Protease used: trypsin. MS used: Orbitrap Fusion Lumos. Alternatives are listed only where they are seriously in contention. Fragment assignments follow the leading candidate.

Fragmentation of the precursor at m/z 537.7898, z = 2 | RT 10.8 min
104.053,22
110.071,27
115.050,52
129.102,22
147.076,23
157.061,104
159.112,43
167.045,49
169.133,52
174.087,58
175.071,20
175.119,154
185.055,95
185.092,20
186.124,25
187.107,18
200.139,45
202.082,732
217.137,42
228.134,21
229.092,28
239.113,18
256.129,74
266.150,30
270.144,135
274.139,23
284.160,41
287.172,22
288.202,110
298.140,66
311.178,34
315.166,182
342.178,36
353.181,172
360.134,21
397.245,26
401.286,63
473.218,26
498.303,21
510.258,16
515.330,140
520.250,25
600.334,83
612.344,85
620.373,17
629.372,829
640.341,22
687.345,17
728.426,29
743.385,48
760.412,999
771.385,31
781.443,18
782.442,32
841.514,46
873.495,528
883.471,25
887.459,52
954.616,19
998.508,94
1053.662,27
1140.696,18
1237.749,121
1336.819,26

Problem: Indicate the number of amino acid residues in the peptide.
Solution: It has 9 residues.

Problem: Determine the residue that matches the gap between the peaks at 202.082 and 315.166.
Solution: The two peaks differ by 113.084; this matches leucine or isoleucine (L/I), residue mass 113.084.

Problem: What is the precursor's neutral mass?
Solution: 1073.565 Da, obtained as 2 × (m/z − 1.00728).

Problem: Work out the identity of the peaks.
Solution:
175.119 → y1+
288.202 → y2+
401.286 → y3+
515.330 → y4+
629.372 → y5+
760.412 → y6+
873.495 → y7+
202.082 → b2+
315.166 → b3+
498.303 → y4-NH3+
612.344 → y5-NH3+
743.385 → y6-NH3+
185.055 → b2-NH3+
298.140 → b3-NH3+
174.087 → a2+
287.172 → a3+
200.139 → int(NL-CO)
228.134 → int(NL)
229.092 → int(NN)
342.178 → int(NNI)
360.134 → int(MNN)
473.218 → int(NLMN)
104.053 → immonium M

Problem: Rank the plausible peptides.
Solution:
#1 SNLMNNILR (confidence 99%)

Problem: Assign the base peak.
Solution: Peak m/z 760.412 -> y6+: the last 6 residues (MNNILR), charge 1+.

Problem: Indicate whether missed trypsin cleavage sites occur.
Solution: It has none.

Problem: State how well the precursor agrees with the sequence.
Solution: Theoretical m/z = 537.7899, thus error = -0.1 ppm.